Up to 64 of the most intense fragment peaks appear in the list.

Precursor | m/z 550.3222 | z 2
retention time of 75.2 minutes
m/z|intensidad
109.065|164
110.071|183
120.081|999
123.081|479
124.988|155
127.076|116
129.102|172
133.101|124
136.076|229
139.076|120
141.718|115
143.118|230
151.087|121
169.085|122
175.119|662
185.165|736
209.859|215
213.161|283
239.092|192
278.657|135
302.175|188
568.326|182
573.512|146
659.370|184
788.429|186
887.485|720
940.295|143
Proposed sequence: LVVEELLER
Probability: 0.98
Modifications: none | Chemical formula: C49H86N12O16 | Share of listed intensity explained: 38% | Bond coverage: 4 of 8 | Source protein: NAD(P)-binding domain-containing protein (PTTT1_LOCUS2834, A0A8J9WZL5) | Residues: 65-73 | Species: Phaeodactylum tricornutum | Measured neutral mass: 1098.630 Da | Order not shown by the fragments: L1-V2, E5-E8
Marked peaks:
m/z 175.119: y1
m/z 185.165: a2
m/z 213.161: b2
m/z 659.370: y5
m/z 788.429: y6
m/z 887.485: y7

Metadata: The sample was sourced from Phaeodactylum tricornutum. The study provides a reference proteome of the model diatom Phaeodactylum tricornutum under nitrogen shortage. Cells were grown for 7 days in triplicate flasks in nitrogen-rich (10N10P) or nitrate-free (00N10P) artificial seawater medium, and proteomes were compared by label-free quantitative proteomics. The sample: strain: Pt1 CCMP2561; material: cells; time: 7 days. Proteolysis was carried out with trypsin. The fragmentation method was HCD, and the measurements were made on Q Exactive HF.